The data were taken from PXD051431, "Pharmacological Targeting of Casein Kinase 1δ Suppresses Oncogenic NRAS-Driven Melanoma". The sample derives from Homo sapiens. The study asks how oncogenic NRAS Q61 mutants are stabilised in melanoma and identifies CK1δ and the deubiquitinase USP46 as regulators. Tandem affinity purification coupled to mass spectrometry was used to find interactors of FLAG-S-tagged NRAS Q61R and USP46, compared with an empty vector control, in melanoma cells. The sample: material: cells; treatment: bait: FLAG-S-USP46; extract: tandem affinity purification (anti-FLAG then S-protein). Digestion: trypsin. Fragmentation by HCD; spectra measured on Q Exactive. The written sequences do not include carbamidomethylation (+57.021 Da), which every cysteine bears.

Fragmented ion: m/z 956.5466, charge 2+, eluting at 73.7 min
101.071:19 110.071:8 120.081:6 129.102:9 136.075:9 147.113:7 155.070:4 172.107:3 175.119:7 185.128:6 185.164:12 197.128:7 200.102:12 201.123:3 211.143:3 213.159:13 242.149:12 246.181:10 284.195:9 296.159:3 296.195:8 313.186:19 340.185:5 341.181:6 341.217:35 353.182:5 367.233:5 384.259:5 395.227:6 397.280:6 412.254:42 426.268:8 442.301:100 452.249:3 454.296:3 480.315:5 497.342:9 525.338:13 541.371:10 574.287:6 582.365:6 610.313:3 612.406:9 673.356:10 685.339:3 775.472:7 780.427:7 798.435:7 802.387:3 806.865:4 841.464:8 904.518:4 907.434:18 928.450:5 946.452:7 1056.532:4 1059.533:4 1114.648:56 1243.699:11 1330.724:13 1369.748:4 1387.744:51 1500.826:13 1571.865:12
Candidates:
1. VLQALGSEPIQ[Deamidated]YAVPVVK (near certain)
Mods: deamidation on Q11 | Formula: C89H146N20O26 | Intensity explained: 83% | Cleavages seen: 14 of 17 | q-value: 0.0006 | From protein: Unconventional myosin-Ic (MYO1C, O00159) | Species: Homo sapiens | Measured neutral mass: 1911.079 Da | Residues whose order the peaks leave open: V1-L2, P9-I10, P15-V16
Peak identities: 147.11 y1 +K, 246.18 y2 +V, 442.30 y4 +PV, 541.37 y5 +V, 612.41 y6 +A, 775.47 y7 +Y, 904.52 y8 +Q[Deamidated], 1114.65 y10 +PI, 1243.70 y11 +E, 1330.72 y12 +S, 1387.74 y13 +G, 1500.83 y14 +L, 1571.87 y15 +A, 213.16 b2 +VL, 341.22 b3 +Q, 412.25 b4 +A, 525.34 b5 +L, 582.37 b6 +G, 798.44 b8 +SE, 129.10 y1-H2O, 841.46 y16-H2O^2, 395.23 b4-NH3, 780.43 b8-H2O, 185.16 a2, 384.26 a4, 497.34 a5, 172.11 internal QA-CO, 185.13 internal AL, 197.13 internal VP, 200.10 internal QA, 211.14 internal PI, 242.15 internal LQ, 296.20 internal VPV, 313.19 internal LQA, 340.19 internal EPI, 367.23 internal AVPV, 426.27 internal LQAL, 574.29 internal PIQ[Deamidated]YA, 673.36 internal PIQ[Deamidated]YAV, 101.07 imm(Q), 136.08 imm(Y)